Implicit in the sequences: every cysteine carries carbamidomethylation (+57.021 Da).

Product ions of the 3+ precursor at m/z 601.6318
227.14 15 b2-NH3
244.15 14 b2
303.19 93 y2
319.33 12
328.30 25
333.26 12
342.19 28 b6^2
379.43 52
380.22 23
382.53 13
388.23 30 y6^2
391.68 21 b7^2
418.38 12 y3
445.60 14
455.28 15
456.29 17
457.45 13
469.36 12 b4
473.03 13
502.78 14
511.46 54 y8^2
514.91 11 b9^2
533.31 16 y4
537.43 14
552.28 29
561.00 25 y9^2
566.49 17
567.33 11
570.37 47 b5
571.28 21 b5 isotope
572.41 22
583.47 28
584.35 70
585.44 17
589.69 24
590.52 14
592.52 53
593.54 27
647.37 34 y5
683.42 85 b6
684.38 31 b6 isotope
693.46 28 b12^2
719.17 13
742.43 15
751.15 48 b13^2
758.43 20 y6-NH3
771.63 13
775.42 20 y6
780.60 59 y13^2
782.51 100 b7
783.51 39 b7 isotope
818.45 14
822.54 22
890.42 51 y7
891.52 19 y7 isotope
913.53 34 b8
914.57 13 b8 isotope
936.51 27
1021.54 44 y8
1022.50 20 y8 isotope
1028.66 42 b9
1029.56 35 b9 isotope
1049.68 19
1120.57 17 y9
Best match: SRPQTIVMDQNDDKR 99%
PTMs: none
Bond coverage: 11 of 14
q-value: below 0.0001
Source protein: NERD domain-containing protein (NWMN_1679, A0A0H3K8W5)
Residues: 192-206
Protein's organism: Staphylococcus aureus

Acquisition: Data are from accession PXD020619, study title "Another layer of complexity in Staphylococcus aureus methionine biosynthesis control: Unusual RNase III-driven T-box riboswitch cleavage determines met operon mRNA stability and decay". Organism of origin: Staphylococcus aureus subsp. aureus str. Newman. Protein cleavage by trypsin. These are CID spectra. Fragment m/z values are accurate only to about 0.5.